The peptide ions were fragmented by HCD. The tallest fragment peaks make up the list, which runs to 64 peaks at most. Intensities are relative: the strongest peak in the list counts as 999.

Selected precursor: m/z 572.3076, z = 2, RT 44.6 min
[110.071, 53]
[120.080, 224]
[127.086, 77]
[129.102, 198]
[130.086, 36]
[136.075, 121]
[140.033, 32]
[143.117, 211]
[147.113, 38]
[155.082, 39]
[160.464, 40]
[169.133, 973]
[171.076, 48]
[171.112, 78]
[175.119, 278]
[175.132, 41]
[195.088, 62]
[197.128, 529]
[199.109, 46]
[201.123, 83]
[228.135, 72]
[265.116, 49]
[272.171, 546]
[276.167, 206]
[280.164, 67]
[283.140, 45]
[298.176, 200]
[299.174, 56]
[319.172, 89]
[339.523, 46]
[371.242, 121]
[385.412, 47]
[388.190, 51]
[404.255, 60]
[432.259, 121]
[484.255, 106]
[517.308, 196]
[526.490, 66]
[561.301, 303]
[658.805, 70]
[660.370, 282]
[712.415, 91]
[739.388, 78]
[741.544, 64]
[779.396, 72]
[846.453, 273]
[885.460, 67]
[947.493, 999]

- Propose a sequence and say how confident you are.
  * PVTWVELGSR [almost certain, 99%]

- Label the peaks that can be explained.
  y1 = 175.12 | y3 = 319.17 | y4 = 432.26 | y5 = 561.30 | y6 = 660.37 | y7 = 846.45 | y8 = 947.49 | b2 = 197.13 | b3 = 298.18 | b4 = 484.26 | b3-H2O = 280.16 | a2 = 169.13 | int. LG-CO = 143.12 | int. LG = 171.11 | int. VT = 201.12

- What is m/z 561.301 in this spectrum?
  At m/z 561.301 the ion is y5, which denotes the last 5 residues (ELGSR), charge 1+.

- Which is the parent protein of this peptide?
  IQ domain-containing protein N (IQCN, Q9H0B3), residues 1001 to 1010.

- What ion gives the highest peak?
  Peak at m/z 947.493, assigned y8: the last 8 residues (TWVELGSR), charge 1+.

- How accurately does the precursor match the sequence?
  The theoretical value, m/z 572.3115, yields a relative error of -6.8 ppm.